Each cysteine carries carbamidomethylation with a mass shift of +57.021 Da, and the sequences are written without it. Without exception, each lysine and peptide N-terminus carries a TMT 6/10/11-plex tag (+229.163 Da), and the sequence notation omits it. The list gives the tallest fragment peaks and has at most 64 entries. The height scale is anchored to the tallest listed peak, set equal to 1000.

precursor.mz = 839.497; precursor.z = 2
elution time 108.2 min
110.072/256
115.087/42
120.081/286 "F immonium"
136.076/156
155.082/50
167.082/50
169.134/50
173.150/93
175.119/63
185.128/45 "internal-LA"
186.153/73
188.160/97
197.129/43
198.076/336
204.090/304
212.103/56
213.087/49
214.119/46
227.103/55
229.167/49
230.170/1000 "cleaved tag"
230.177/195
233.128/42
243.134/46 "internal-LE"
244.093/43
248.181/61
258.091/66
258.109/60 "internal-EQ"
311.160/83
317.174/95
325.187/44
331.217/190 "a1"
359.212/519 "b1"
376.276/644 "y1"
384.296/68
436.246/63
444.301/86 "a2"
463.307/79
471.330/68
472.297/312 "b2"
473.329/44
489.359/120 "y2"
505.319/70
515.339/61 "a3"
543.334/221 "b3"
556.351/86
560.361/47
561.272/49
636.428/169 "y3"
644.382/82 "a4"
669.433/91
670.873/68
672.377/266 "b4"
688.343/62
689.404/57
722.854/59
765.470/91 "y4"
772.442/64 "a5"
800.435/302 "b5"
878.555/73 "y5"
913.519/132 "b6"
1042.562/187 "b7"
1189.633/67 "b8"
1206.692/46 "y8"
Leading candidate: ELAEQLEFIK
Confidence in the match: 0.99
Mods: only the fixed ones
Share of listed intensity explained: 60%
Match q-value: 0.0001
Protein: Laminin subunit beta-1 (LAMB1, P07942)
Location: 1301-1310
Species: Homo sapiens
Residues whose order the peaks leave open: none

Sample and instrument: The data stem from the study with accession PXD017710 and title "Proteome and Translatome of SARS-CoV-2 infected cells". The sample derives from Homo sapiens. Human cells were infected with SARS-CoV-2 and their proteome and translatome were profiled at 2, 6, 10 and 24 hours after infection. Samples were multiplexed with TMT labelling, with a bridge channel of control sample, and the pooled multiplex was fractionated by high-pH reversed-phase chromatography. Digestion was done with trypsin. The spectra come from Q Exactive HF, and fragmentation was by HCD.